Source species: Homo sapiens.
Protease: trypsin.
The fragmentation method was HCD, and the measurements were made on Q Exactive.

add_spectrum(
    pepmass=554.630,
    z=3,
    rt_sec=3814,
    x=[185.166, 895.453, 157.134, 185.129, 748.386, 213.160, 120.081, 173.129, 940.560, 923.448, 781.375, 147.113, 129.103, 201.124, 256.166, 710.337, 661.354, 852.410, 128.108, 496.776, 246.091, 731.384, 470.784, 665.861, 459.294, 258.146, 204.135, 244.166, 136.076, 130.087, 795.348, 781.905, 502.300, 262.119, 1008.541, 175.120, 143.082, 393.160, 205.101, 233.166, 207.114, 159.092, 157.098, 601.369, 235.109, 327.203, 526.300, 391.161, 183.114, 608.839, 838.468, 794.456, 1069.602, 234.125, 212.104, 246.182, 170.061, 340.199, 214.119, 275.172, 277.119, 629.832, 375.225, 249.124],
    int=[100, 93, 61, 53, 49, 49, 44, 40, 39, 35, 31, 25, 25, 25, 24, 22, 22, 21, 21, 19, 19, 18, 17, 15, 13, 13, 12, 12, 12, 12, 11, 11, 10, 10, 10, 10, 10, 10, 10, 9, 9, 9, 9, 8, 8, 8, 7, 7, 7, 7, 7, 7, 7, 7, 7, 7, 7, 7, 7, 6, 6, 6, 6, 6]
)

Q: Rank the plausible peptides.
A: VTMNFEPNKVNIQK - 99%

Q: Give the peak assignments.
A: 120.081: imm(F) | 129.103: y1-H2O | 130.087: y1-NH3 | 147.113: y1 | 173.129: a2 | 183.114: b2-H2O | 201.124: b2 | 258.146: y2-NH3 | 275.172: y2 | 327.203: int(VNI) | 340.199: int(PNK) | 391.161: int(NFE) | 393.160: int(MNF) | 470.784: y8++ | 502.300: y4 | 526.300: y9-H2O++ | 601.369: y5 | 608.839: y10++ | 665.861: y11++ | 731.384: y12++ | 781.905: y13++ | 940.560: y8 | 1069.602: y9

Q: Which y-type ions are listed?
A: y1, y2, y4, y5, y8, y9, y10, y11, y12 and y13.

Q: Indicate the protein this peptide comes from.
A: Integrin alpha-1 (ITGA1, P56199), residues 672 to 685.